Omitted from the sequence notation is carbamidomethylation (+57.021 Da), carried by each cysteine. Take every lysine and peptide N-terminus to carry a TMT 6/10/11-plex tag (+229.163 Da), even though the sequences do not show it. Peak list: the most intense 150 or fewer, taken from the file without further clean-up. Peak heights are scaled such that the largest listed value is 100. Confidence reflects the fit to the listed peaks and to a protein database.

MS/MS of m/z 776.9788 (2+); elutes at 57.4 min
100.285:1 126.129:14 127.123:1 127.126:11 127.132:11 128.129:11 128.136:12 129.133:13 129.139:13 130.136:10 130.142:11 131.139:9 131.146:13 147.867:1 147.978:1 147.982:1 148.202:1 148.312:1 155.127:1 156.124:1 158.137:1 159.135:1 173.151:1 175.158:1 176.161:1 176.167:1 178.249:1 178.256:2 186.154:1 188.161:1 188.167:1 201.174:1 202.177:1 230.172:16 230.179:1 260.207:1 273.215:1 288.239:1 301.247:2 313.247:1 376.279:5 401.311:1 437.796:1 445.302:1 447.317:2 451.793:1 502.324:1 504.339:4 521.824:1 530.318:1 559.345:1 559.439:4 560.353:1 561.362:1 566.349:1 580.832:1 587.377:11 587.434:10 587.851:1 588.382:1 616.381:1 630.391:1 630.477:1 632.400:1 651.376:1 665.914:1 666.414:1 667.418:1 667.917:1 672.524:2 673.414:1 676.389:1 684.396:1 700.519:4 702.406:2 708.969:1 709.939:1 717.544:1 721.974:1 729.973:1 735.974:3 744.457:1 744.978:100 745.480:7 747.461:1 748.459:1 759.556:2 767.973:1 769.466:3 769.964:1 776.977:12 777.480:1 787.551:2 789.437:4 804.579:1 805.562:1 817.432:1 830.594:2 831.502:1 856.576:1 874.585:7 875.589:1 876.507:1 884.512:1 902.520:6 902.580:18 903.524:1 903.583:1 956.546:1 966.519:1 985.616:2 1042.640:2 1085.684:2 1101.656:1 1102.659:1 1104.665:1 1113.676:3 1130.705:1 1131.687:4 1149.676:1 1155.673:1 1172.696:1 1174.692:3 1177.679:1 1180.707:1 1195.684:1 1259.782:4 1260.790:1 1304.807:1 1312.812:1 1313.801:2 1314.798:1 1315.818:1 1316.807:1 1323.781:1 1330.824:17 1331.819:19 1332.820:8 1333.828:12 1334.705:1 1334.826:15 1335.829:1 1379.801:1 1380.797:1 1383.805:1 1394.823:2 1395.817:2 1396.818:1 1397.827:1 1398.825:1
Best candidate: KLSDM[+15.9949]GAK
Est. probability: 99%
Competing matches: none found
PTMs: oxidation on M5
Chemical formula: C59[13C]12H124N13[15N]3O19S
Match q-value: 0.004
Taxon: Desulfitobacterium hafniense
Stretches of unproven order: none
Peak annotations: 126.13 tag reporter, 127.12 tag reporter, 127.13 tag reporter, 127.13 tag reporter, 128.13 tag reporter, 128.14 tag reporter, 129.13 tag reporter, 129.14 tag reporter, 130.14 tag reporter, 130.14 tag reporter, 131.14 tag reporter, 131.15 tag reporter, 230.17 whole tag, 376.28 y1, 447.32 y2, 451.79 b4²⁺, 504.34 y3, 559.44 a1, 580.83 b7-NH3²⁺, 587.38 y4-CH4SO, 587.43 b1, 588.38 y4-CH4SO iso1, 651.38 y4, 672.52 a2, 700.52 b2, 702.41 y5-CH4SO, 744.98 precursor-CH4SO²⁺, 745.48 precursor-CH4SO²⁺ iso1, 759.56 a3, 767.97 precursor-H2O²⁺, 776.98 precursor²⁺, 777.48 precursor²⁺ iso1, 787.55 b3, 789.44 y6-CH4SO, 874.59 a4, 875.59 a4 iso1, 902.52 y7-CH4SO, 902.58 b4, 903.52 y7-CH4SO iso1, 903.58 b4 iso1, 966.52 y7, 985.62 b5-CH4SO, 1042.64 b6-CH4SO, 1113.68 b7-CH4SO, 1149.68 a7, 1177.68 b7

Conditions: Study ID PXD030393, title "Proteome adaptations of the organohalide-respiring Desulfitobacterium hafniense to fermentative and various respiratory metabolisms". Species sampled: Desulfitobacterium hafniense DCB-2. Conditions of this sample: strain: DCB-2; material: cells; extract: OFF-Gel peptide fraction; fraction: 11. The digest was prepared with trypsin. The measurements used Orbitrap Fusion Lumos as the mass spectrometer and HCD for fragmentation.